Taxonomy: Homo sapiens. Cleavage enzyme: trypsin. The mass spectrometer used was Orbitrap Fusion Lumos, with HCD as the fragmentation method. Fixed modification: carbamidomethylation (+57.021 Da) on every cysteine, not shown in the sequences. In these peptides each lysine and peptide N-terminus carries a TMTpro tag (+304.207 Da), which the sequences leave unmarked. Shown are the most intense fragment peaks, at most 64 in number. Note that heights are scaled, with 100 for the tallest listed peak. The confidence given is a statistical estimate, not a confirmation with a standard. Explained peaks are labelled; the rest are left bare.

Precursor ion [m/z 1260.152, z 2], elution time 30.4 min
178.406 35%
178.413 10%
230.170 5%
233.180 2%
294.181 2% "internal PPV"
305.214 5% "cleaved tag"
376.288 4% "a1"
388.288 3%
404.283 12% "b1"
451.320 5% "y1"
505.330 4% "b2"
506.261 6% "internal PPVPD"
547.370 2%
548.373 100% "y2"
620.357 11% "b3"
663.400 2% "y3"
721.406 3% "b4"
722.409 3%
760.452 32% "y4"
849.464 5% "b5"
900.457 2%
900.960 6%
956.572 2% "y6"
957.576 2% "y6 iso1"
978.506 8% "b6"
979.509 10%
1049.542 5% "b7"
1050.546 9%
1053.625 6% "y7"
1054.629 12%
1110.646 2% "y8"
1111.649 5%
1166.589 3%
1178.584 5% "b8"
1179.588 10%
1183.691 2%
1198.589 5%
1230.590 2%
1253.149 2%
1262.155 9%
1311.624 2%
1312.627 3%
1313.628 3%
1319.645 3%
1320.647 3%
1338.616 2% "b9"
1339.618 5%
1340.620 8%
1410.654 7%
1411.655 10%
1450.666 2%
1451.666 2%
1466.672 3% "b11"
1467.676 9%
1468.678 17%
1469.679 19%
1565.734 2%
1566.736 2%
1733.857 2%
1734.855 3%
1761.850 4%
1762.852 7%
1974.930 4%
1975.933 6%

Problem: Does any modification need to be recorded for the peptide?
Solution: No, none.

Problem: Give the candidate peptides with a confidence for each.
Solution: VTDTQEAECAGPPVPDPK
How sure: firm